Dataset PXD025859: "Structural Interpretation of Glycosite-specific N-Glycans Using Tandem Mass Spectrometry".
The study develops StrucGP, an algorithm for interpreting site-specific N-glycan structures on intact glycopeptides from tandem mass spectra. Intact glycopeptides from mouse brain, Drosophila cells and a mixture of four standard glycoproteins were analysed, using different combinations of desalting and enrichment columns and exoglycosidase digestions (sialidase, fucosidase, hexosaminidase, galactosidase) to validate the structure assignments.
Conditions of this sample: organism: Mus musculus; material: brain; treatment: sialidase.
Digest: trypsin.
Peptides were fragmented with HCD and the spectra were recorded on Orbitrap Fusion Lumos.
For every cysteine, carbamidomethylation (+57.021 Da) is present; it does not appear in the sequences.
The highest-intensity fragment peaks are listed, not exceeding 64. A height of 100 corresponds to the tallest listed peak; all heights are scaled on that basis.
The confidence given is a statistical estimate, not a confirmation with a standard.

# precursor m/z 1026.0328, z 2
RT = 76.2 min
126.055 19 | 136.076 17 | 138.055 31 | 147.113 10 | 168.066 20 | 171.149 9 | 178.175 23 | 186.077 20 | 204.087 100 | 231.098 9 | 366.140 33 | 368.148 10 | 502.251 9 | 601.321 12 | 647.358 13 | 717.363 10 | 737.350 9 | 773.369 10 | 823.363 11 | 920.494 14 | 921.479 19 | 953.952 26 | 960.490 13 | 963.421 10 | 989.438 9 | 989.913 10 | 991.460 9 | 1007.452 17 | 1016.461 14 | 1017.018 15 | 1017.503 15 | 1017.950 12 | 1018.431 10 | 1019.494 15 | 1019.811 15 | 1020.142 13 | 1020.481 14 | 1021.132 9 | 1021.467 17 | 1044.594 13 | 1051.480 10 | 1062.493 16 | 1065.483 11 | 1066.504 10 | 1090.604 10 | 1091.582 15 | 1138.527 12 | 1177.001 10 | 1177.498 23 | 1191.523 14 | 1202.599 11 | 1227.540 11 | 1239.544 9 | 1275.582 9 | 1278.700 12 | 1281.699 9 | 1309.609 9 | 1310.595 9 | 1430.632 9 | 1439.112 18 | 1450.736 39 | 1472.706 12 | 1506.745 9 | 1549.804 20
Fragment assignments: y1 (147.113), y5 (647.358), y10 (1044.594), y12 (1278.700), y14 (1450.736), y15 (1549.804), b5 (502.251), b6 (601.321), b8 (773.369), y14-NH3++ (717.363), precursor-H2O++ (1017.018), precursor-NH3++ (1017.503), immonium Y (136.076)
Top hit: TSVN(deam)VVGDSFGAGIVYHLSK (moderate, 70%)
Observed mass: 2050.051 Da